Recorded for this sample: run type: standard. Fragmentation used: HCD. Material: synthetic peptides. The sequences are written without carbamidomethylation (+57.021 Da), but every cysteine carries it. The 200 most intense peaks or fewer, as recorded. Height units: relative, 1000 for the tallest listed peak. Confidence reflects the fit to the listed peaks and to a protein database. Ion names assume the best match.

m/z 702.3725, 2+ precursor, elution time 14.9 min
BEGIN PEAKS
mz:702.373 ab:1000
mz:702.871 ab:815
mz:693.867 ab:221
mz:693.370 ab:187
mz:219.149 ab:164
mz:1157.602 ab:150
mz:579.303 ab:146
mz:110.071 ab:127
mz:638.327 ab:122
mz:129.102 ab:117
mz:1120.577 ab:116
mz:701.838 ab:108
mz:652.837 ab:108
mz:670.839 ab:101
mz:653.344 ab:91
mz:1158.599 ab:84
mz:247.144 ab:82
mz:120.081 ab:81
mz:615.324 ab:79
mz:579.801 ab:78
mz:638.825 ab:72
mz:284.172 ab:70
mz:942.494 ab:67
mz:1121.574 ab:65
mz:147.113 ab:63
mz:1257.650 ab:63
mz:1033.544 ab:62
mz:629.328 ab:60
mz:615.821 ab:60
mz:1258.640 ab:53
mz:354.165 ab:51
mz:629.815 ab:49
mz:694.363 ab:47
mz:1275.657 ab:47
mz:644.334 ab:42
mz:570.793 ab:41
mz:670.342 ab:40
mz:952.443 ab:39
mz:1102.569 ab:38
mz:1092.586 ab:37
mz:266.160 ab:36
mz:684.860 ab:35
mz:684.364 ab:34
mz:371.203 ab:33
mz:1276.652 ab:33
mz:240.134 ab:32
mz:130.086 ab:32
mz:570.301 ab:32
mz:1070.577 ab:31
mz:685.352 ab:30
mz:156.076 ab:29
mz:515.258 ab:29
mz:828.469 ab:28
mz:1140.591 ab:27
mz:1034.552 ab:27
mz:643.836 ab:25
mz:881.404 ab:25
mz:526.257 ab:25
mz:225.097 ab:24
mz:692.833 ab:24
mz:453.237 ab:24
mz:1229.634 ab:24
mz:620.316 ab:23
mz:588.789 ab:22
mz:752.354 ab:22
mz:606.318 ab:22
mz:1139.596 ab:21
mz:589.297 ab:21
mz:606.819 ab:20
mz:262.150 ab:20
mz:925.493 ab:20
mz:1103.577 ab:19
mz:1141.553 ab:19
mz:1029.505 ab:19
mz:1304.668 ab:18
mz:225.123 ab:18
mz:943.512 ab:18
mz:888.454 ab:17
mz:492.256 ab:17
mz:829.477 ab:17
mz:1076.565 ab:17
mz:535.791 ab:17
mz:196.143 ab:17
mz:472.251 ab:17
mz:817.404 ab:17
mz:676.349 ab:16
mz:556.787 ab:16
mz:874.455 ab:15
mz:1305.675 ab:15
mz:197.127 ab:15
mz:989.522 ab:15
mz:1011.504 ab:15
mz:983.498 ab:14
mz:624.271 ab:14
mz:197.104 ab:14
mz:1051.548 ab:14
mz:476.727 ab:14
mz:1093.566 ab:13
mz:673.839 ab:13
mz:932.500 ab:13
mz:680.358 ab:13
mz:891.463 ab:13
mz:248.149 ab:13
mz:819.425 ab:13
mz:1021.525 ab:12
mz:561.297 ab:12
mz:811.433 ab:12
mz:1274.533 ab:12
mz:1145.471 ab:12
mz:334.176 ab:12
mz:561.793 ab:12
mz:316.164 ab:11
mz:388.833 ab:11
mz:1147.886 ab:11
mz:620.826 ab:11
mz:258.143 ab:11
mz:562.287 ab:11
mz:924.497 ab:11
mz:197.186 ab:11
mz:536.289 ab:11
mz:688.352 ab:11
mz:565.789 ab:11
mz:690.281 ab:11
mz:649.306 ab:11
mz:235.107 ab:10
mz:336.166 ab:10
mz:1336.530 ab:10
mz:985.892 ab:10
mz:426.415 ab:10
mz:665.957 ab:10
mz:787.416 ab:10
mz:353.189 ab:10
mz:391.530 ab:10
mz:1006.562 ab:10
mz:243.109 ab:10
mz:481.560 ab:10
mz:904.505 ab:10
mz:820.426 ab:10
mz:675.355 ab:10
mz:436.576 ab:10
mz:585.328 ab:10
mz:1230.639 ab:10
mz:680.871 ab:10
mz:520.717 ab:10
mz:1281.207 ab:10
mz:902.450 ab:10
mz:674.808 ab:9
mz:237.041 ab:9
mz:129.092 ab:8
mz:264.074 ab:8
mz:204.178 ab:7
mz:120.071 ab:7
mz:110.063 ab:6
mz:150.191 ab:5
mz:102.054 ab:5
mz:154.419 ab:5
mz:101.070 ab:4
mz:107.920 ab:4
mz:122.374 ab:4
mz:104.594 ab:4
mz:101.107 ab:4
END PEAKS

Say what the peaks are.
147.113: y1
284.172: y2
371.203: y3
472.251: y4
585.328: y5
828.469: y7
1070.577: y9
535.791: y9++
1157.602: y10
579.303: y10++
1304.668: y11
652.837: y11++
247.144: b2
334.176: b3
932.500: b8
1033.544: b9
1120.577: b10
1257.650: b11
629.328: b11++
129.102: y1-H2O
130.086: y1-NH3
266.160: y2-H2O
353.189: y3-H2O
811.433: y7-NH3
924.497: y8-H2O
925.493: y8-NH3
1139.596: y10-H2O
1140.591: y10-NH3
570.301: y10-H2O++
570.793: y10-NH3++
643.836: y11-H2O++
644.334: y11-NH3++
316.164: b3-H2O
1102.569: b10-H2O
620.316: b11-H2O++
219.149: a2
904.505: a8
1092.586: a10
1229.634: a11
693.370: parent-H2O++
693.867: parent-NH3++
702.373: parent++
197.104: int. SH-CO
225.097: int. SH
235.107: int. FS
243.109: int. QN
101.070: imm(Q)
101.107: imm(K)
110.071: imm(H)
120.081: imm(F)
248.149: b2 iso1
536.289: y9++ iso1
579.801: y10++ iso1
653.344: y11++ iso1
694.363: parent-NH3++ iso1
702.871: parent++ iso1
829.477: y7 iso1
1034.552: b9 iso1
1103.577: b10-H2O iso1
1121.574: b10 iso1
1158.599: y10 iso1
1230.639: a11 iso1
1305.675: y11 iso1

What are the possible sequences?
- VFSQNSRLTSHK (very high, 99%)